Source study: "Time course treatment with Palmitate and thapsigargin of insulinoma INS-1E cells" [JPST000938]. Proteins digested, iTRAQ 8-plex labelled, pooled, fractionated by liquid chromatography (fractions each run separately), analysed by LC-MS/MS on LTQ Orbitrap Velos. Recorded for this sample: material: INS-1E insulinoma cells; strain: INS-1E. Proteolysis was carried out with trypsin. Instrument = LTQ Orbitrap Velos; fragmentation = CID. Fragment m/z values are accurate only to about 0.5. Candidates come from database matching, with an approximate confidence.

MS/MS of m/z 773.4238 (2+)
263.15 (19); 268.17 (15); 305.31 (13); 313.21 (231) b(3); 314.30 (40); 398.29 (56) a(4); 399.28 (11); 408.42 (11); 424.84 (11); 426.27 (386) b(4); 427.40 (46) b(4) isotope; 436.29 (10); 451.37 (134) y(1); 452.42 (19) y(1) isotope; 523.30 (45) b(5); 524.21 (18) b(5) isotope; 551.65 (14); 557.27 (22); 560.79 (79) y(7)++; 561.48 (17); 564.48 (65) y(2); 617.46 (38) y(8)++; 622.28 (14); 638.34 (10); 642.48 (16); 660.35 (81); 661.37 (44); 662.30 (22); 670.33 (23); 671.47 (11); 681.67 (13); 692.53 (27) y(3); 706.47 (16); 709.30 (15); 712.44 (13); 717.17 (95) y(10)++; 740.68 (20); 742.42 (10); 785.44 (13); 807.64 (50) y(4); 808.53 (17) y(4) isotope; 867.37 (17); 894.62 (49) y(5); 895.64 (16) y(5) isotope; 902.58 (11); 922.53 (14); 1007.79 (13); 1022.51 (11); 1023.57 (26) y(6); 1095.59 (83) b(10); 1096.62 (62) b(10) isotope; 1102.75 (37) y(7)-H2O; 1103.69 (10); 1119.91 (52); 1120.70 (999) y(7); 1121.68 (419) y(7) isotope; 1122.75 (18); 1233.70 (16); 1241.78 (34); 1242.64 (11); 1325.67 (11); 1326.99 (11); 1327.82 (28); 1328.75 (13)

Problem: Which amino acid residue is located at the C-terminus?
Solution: It is lysine (K).

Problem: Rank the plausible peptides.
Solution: [+42.0106]-AAQIPESDQIK[+304.2054]
Estimated probability: 0.99

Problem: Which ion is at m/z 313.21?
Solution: The signal at m/z 313.21 is annotated b(3): the first 3 residues (AAQ), charge 1+.